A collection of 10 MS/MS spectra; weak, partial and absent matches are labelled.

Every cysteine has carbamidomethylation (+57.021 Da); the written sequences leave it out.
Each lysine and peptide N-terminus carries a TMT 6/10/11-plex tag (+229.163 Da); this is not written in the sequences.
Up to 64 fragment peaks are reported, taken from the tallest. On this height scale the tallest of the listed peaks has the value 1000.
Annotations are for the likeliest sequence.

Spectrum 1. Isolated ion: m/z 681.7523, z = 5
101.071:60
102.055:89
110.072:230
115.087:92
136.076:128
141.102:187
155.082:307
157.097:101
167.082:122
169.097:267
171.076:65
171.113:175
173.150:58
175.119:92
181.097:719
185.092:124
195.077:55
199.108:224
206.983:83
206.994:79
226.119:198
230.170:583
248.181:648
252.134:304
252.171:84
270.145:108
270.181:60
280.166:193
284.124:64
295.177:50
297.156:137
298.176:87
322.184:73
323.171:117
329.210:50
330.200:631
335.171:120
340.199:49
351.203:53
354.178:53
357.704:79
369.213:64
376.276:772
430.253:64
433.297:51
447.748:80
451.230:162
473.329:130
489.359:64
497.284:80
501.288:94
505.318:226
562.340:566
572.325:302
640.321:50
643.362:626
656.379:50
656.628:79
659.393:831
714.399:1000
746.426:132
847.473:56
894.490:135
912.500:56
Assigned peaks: no ion series assigned
Peptide: no peptide assigned

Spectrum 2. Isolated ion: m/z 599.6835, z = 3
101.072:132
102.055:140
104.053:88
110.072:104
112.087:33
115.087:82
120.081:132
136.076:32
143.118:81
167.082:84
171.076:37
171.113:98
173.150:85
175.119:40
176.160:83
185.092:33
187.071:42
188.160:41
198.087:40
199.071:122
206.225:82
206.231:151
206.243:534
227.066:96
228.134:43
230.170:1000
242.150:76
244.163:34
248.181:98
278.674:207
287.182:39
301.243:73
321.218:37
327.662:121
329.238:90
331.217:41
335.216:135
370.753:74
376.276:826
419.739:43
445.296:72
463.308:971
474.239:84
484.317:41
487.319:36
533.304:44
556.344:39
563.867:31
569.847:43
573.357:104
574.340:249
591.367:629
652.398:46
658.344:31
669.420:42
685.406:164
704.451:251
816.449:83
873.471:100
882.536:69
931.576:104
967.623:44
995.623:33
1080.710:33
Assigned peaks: y1 +K at 376.28; y2 +S at 463.31; y3 +Q at 591.37; y4 +L at 704.45; y7 +GGL at 931.58; b1 +T at 331.22; b2 +R at 487.32; b2++ at 244.16; b3++ +S(+79.97) at 327.66; y2-H2O at 445.30; y3-H2O at 573.36; y3-NH3 at 574.34; y3-H2O++ at 287.18; b3-H3PO4 at 556.34; b3-H3PO4++ at 278.67; b4-H3PO4 at 669.42; b4-H3PO4++ at 335.22; b7-H3PO4 at 882.54; b8-H3PO4 at 995.62; internal GL-CO at 143.12; internal GL at 171.11; internal GGL at 228.13; internal LQ at 242.15; imm(Q) at 101.07; imm(R-NH3) at 112.09; intact tag at 230.17
Peptide: TRS(+79.97)LVGGLLQSK
Estimated confidence: near certain
Matched intensity: 63%; Cleavages seen: 8 of 11; Taxon: Homo sapiens; Stretches of unproven order: L4-V5, G6-L8

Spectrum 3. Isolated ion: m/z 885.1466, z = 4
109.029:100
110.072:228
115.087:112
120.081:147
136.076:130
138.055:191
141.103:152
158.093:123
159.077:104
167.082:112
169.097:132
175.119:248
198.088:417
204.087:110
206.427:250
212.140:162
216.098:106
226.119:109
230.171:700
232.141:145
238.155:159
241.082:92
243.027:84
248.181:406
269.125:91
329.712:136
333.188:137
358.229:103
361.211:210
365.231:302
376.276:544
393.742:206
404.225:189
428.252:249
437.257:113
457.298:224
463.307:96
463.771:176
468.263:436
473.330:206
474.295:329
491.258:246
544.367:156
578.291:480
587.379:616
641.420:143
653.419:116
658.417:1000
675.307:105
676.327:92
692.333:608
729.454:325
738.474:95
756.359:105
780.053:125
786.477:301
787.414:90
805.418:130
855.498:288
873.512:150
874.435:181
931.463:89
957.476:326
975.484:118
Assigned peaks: no ion series assigned
Peptide: none found

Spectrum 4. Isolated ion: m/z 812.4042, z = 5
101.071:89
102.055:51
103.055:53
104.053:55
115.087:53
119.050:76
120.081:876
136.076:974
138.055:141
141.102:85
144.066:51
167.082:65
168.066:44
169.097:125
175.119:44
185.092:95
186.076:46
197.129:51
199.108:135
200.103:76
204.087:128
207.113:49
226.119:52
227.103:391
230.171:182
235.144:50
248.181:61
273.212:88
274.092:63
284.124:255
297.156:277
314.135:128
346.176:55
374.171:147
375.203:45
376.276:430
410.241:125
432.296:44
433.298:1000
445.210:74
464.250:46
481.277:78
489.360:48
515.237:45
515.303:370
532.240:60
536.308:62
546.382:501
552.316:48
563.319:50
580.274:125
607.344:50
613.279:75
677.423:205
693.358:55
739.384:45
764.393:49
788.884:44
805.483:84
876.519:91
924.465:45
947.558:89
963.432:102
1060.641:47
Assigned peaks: no ion series assigned
Peptide: none found

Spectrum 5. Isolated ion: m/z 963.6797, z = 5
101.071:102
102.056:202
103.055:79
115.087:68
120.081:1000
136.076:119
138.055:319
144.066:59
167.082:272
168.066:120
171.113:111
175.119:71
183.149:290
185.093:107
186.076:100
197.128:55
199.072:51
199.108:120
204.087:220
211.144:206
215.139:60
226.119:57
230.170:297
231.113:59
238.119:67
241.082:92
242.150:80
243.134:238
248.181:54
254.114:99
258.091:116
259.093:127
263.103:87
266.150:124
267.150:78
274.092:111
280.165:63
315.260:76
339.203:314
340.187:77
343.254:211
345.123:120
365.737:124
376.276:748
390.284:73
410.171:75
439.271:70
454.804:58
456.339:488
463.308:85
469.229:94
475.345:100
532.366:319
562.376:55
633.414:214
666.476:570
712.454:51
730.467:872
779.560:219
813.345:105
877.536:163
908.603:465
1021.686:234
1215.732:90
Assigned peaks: no ion series assigned
Peptide: none found

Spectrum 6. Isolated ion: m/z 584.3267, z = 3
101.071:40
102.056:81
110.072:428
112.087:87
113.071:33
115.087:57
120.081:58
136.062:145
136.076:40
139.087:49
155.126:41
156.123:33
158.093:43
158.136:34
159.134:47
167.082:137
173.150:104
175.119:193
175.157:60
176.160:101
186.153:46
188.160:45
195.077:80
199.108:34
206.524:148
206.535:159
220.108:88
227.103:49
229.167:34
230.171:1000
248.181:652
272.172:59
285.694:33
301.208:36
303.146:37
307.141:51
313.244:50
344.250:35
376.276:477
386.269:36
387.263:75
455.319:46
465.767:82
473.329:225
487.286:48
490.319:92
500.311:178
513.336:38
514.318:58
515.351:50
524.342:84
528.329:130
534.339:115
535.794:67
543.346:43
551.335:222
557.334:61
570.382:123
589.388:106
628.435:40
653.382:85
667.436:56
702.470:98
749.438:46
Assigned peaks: y1 +K at 376.28; y2 +N at 490.32; y3 +V at 589.39; y4 +L at 702.47; b3 +FYI at 653.38; imm(F) at 120.08; imm(Y) at 136.08; intact tag at 230.17
Peptide: FYIS(+79.97)SAALVNK
Estimated confidence: toss-up
Not ruled out: FYISS(+79.97)AALVNK [long shot]; FY(+79.97)ISSAALVNK [long shot]
Same sequence; the site is what is uncertain.

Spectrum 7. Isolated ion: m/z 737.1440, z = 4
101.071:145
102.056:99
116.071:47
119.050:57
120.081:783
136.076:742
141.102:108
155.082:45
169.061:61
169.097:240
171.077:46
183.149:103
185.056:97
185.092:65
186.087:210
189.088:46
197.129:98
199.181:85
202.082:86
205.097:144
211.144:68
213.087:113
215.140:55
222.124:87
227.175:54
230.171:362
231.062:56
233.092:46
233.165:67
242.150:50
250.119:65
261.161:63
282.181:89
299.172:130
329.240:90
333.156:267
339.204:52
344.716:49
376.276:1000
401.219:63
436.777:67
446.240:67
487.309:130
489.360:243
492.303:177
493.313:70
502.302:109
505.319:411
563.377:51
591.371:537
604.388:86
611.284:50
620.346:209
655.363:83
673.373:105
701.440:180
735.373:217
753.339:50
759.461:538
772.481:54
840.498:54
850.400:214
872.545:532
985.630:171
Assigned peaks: y1 +K at 376.28; y2 +E at 505.32; y3 +D at 620.35; y4 +D at 735.37; y5 +D at 850.40; b1 +V at 329.24; b2 +Y at 492.30; b3 +V at 591.37; b5 +PA at 759.46; b6 +L at 872.55; b7 +I at 985.63; y2-H2O at 487.31; a3 at 563.38; internal PA-CO at 141.10; internal PA at 169.10; internal TS-H2O at 171.08; internal GQ at 186.09; internal TS at 189.09; internal VP at 197.13; internal LI-CO at 199.18; internal SN at 202.08; internal FG at 205.10; internal LT at 215.14; internal LI at 227.18; internal DD at 231.06; internal IF-CO at 233.17; internal QL at 242.15; internal IF at 261.16; internal PAL at 282.18; internal GQL at 299.17; internal FGQ at 333.16; internal IFGQ at 446.24; imm(Q) at 101.07; imm(E) at 102.06; imm(F) at 120.08; imm(Y) at 136.08; intact tag at 230.17; b2 M+1 at 493.31
Peptide: VYVPALIFGQLLTSSNYDDDEK
Estimated confidence: near certain
Matched intensity: 80%; Cleavages seen: 11 of 21; Taxon: Homo sapiens; Stretches of unproven order: P4-A5, F8-Y17

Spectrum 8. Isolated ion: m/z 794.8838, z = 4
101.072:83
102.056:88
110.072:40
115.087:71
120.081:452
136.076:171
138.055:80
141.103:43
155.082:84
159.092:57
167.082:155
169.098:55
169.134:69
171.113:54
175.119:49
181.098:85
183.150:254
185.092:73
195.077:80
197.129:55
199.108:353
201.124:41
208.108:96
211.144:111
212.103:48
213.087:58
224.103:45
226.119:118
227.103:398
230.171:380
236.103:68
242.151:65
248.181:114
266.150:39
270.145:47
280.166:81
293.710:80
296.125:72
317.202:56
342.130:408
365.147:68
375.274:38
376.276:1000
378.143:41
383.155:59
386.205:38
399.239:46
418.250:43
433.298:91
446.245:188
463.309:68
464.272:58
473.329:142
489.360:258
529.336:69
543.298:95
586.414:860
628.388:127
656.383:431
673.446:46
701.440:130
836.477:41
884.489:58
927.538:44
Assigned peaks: no ion series assigned
Peptide: not identified

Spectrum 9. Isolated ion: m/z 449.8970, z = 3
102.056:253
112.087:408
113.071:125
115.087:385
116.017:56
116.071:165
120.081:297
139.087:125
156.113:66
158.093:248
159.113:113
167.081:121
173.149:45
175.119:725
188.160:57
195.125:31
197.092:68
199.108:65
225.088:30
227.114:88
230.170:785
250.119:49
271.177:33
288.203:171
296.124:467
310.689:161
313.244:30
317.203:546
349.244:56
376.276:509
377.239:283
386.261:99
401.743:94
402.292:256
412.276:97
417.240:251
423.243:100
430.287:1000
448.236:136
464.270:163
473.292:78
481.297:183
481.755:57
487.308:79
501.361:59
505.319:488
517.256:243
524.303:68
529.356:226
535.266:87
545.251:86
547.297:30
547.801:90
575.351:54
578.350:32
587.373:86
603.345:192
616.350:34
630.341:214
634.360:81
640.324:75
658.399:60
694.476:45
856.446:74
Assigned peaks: y1 +R at 175.12; y2 +L at 288.20; y3 +C at 448.24; b1 +F at 377.24; b2 +S at 464.27; b3++ +R at 310.69; y1-NH3 at 158.09; y2-NH3 at 271.18; y4-H3PO4 at 517.26; y5-H3PO4 at 630.34; b3-NH3 at 603.35; b5-H3PO4++ at 401.74; b6-H3PO4++ at 481.76; a1 at 349.24; precursor-H3PO4+++ at 417.24; imm(R-NH3) at 112.09; imm(F) at 120.08; intact tag at 230.17
Peptide: FSRLS(+79.97)CLR
Estimated confidence: near certain
Matched intensity: 39%; Cleavages seen: 6 of 7; Taxon: Homo sapiens; Stretches of unproven order: L4-S5

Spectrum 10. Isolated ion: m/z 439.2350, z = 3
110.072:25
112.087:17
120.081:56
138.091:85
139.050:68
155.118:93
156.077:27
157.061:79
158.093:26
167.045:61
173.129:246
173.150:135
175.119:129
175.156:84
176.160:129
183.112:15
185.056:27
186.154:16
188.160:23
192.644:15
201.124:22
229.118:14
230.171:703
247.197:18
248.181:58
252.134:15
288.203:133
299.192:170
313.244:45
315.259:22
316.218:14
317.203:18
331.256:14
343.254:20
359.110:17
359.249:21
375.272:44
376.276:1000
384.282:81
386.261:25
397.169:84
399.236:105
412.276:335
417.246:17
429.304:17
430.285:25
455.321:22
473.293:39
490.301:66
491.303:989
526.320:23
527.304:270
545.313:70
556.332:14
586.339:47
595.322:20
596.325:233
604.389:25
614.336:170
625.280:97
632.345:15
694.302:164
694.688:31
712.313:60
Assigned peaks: y1 +K at 376.28; y2 +D at 491.30; y3 +I at 604.39; b1 +S(+79.97) at 397.17; b3 +LD at 625.28; b4 +S at 712.31; y1-NH3 at 359.25; y2-H2O at 473.29; b2-H3PO4 at 412.28; b3-H3PO4 at 527.30; b4-H3PO4 at 614.34; b4-H2O at 694.30; internal SI-CO at 173.13; internal SI-H2O at 183.11; internal SI at 201.12; internal LD at 229.12; intact tag at 230.17
Peptide: S(+79.97)LDSIDK
Estimated confidence: very likely
Not ruled out: S(+79.97)LDSLDK [long shot]
Leucine and isoleucine cannot be told apart here.
Matched intensity: 63%; Cleavages seen: 5 of 6; Stretches of unproven order: L2-D3

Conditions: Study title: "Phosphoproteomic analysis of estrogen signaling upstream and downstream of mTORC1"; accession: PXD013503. Derived from Homo sapiens. Cells digested with trypsin, TMT-labelled, phosphopeptide-enriched and fractionated; LC-MS/MS on a Q Exactive. The instrument in this experiment was Q Exactive.